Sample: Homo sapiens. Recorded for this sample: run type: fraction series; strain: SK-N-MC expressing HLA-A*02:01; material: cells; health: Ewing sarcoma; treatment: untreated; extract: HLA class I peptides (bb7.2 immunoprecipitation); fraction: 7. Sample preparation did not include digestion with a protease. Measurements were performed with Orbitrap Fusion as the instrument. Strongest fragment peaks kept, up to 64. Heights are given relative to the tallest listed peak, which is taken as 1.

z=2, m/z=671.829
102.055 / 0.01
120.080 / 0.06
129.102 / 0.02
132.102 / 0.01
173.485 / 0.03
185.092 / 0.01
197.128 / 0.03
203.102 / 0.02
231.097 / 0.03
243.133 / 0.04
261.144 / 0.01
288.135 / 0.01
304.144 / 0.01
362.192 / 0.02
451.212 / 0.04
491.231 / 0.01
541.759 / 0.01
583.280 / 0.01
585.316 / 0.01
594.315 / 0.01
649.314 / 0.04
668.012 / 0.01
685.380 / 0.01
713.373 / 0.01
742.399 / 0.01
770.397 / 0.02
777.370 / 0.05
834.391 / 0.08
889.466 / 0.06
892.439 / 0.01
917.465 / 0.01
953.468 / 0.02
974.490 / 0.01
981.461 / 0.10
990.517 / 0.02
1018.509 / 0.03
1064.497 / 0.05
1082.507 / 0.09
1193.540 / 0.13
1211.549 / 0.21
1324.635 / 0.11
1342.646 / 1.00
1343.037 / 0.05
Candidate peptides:
* RM[Oxidation]FPTQGFTEI	confident, 99%
Theoretical neutral mass: 1341.6387 Da | Intensity explained: 83% | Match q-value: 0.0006 | Protein's organism: Homo sapiens | Neutral mass: 1341.643 Da | Order not shown by the fragments: R1-M2, P4-T5
Peak assignments:
ion	m/z
imm(E)	102.055
imm(F)	120.080
y1	132.102
y2-H2O	243.133
y2	261.144
b2	304.144
y3	362.192
b3	451.212
b8(2+)	491.231
b9(2+)	541.759
b5-CH4SO	585.316
b5	649.314
b6-CH4SO	713.373
b7-CH4SO	770.397
b6	777.370
b7	834.391
y8	892.439
b8-CH4SO	917.465
a8	953.468
b8	981.461
b9-CH4SO	1018.509
b9-H2O	1064.497
b9	1082.507
b10-H2O	1193.540
b10	1211.549
precursor	1342.646